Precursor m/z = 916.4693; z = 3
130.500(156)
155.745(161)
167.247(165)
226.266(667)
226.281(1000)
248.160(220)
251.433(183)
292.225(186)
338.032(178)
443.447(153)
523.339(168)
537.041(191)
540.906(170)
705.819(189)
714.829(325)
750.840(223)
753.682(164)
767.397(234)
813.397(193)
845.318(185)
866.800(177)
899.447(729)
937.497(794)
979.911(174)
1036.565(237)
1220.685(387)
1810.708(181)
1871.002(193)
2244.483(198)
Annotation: 248.160 is y2, 767.397 is y6, 937.497 is y8, 1036.565 is y9, 1220.685 is y11, 899.447 is b8, 714.829 is b13²⁺, 705.819 is b13-H2O²⁺
Candidate: KQEAVEDVPC[+57.0215]GNTVALVGLDQYITK
Match probability: 90%
Modifications: carbamidomethylation on C10; Chemical formula: C119H195N31O41S; Mass error: +0.5 ppm; Share of listed intensity explained: 38%; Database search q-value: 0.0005; From protein: Elongation factor Tu, chloroplastic (CHLRE_12g516200v5, A8JHX9); Position in protein: 441-465

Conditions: Species listed for the study: Synechocystis sp. PCC 6803 and Chlamydomonas reinhardtii. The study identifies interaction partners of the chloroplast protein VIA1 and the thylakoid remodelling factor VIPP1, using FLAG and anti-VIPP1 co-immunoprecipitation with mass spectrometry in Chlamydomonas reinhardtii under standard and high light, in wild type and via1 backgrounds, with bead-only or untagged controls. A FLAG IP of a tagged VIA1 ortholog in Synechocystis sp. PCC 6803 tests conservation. Experimental condition: extract: co-immunoprecipitation eluate, in-gel trypsin digest. The digestion used trypsin. Fragmented by HCD.